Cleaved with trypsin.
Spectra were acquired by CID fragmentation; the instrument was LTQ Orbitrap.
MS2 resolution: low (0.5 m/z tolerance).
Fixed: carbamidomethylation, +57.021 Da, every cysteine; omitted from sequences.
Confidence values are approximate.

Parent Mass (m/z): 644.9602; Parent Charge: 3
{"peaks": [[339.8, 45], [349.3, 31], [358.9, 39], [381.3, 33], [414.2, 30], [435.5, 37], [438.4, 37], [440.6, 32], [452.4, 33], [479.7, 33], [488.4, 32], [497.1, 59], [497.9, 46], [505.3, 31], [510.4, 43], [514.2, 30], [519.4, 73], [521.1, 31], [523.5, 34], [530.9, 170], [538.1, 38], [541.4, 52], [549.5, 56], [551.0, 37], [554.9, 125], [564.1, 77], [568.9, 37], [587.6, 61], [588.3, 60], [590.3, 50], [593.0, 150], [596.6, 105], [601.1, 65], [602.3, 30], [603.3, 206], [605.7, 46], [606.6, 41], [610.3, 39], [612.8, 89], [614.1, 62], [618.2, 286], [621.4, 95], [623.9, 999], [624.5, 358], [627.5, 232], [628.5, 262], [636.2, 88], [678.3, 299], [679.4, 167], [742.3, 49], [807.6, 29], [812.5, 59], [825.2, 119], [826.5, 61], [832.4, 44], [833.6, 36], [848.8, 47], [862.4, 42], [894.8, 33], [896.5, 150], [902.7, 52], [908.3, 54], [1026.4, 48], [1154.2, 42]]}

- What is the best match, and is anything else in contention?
  KRYPSM[Oxidation]EEAM[Oxidation]PENYR - 99%

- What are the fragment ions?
  519.4	b8(2+)
554.9	b9(2+)
628.5	b10(2+)
678.3	y5
679.4	y5 13C
825.2	y6 or y13(2+)
896.5	y7
908.3	b7